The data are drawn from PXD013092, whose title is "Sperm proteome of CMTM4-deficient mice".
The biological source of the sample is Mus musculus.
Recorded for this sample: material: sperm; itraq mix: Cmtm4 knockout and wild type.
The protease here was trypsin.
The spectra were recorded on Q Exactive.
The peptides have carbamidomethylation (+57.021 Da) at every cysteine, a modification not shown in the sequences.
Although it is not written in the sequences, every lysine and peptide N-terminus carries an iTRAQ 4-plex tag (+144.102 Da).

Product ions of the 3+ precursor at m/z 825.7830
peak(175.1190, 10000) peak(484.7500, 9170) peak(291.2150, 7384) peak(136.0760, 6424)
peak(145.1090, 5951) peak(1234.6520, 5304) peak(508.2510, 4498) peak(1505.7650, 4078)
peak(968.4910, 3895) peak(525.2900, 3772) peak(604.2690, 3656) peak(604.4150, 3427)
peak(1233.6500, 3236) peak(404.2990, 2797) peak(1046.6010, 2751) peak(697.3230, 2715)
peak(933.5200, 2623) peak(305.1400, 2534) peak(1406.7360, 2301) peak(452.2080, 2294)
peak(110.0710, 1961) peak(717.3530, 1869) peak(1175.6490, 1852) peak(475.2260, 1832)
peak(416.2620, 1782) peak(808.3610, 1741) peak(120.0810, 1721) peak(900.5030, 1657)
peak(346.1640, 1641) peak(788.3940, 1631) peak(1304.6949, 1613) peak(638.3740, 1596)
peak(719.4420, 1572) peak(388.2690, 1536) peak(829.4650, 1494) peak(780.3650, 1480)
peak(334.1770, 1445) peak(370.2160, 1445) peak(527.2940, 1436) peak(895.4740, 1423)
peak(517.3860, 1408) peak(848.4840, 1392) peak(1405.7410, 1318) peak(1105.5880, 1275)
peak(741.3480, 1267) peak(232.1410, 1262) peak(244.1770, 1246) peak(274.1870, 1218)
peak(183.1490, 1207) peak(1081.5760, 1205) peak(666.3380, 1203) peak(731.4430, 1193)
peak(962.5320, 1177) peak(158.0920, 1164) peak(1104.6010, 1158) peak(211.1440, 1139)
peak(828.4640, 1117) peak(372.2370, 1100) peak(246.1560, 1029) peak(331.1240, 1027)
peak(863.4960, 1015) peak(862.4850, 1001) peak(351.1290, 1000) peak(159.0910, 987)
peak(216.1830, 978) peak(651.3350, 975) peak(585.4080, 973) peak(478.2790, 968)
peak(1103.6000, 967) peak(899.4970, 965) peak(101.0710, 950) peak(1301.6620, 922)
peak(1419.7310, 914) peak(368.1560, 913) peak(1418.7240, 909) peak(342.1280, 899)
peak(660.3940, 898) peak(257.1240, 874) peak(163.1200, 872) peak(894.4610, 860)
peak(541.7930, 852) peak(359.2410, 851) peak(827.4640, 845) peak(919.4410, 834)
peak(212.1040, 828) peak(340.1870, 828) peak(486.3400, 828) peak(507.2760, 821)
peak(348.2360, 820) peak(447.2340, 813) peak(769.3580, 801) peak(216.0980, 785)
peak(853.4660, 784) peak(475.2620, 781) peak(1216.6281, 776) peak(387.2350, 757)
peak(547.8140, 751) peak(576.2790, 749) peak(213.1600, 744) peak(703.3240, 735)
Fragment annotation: 110.07 H immonium, 136.08 Y immonium, 145.11 tag ion, 216.10 internal TGG, 216.18 a1, 244.18 b1, 274.19 y1-NH3, 291.22 y1, 331.12 internal TGGD, 334.18 internal IYG, 370.22 b6++, 404.30 y2, 484.75 b9++, 507.28 b4-H2O, 517.39 y3, 525.29 b4, 604.42 y4, 638.37 b5, 651.34 b12++, 719.44 y5, 848.48 y6, 853.47 b8, 962.53 y7, 968.49 b9, 1081.58 b10, 1301.66 b12
What it could be:
  VGSHITGGDIYGIVNEN[Deamidated]SLIK (0.99)
Chemical formula: C104[13C]6H179N27[15N]2O35
Precursor error: +0.5 ppm
Share of listed intensity explained: 36%
Bonds covered: 15 of 20
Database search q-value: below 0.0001
Protein: V-type proton ATPase catalytic subunit A (Atp6v1a, P50516)
Residues: 143-163
Protein's organism: Mus musculus
Stretches of unproven order: G2-H4, Y11-G12, I13-V14